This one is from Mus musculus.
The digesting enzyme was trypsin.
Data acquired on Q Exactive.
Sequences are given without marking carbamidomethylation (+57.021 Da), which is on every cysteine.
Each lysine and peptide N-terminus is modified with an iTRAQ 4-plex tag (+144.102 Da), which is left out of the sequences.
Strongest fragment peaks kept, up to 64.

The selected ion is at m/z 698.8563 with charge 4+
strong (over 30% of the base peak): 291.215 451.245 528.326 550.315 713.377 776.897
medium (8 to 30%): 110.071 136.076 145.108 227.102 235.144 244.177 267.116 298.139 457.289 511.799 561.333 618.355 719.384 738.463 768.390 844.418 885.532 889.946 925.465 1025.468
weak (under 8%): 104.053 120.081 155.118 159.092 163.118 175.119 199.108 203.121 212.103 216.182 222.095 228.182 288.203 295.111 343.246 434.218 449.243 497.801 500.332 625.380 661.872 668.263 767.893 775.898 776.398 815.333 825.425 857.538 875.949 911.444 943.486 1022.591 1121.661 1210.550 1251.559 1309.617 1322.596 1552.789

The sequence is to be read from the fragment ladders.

A neutral mass of 2791.396 Da follows from the precursor at m/z 698.8563 with charge 4+.

y ions, from the C-terminus, starting at water plus a proton (19.018):
y1 291.215: +272.197 = K(+144.10)
y2 451.245: +160.030 = C(+57.02)
y3 550.315: +99.070 = V
y4 713.377: +163.062 = Y
y5 844.418: +131.041 = M
y6 943.486: +99.068 = V
Final y -> MH+: 1848.92 = an unassigned stretch

b ions: N-terminus first, starting mass one proton (1.007):
b1 244.177: +243.170 = V with the terminal +144.10
b2 343.246: +99.069 = V
b3 457.289: +114.043 = N
b4 528.326: +71.037 = A
b5 625.380: +97.054 = P
b6 738.463: +113.083 = L/I
b7 885.532: +147.069 = F
b8 1022.591: +137.059 = H
b9 1121.661: +99.070 = V
b(n) 1552.789: +431.128 = an unassigned stretch

The complement of y 943.486 lies 297.14 from b 1552.789: an unassigned stretch

Together the steps give VVNAPLFHV{431.128}{297.14}VMYVCK, with each open stretch written as its mass. L = Leu or Ile.

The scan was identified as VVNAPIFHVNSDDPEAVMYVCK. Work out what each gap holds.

431.128 Da is NSDD, whose residues add up to 431.129.
297.14 Da is PEA, whose residues add up to 297.132.
Calculated mass 2791.392 Da; observed 2791.396 Da.

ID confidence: 99%
Peaks accounted for:
776.897: b13²⁺
451.245: y2
713.377: y4
550.315: y3
528.326: b4
291.215: y1
844.418: y5
889.946: b15²⁺
136.076: imm Y
511.799: b8²⁺
227.102: internal PE
457.289: b3
298.139: internal PEA
110.071: imm H
885.532: b7
267.116: internal MY-CO
925.465: b16²⁺
719.384: b12²⁺
145.108: intact tag
738.463: b6
244.177: b1
768.390: b13-NH3²⁺
561.333: b9²⁺
618.355: b10²⁺
104.053: imm M
825.425: b14²⁺
295.111: internal MY
1022.591: b8
343.246: b2
767.893: b13-H2O²⁺
120.081: imm F
1552.789: b13
199.108: internal PE-CO
434.218: y2-NH3
500.332: a4
216.182: a1
943.486: y6
1121.661: b9
857.538: a7
625.380: b5
661.872: b11²⁺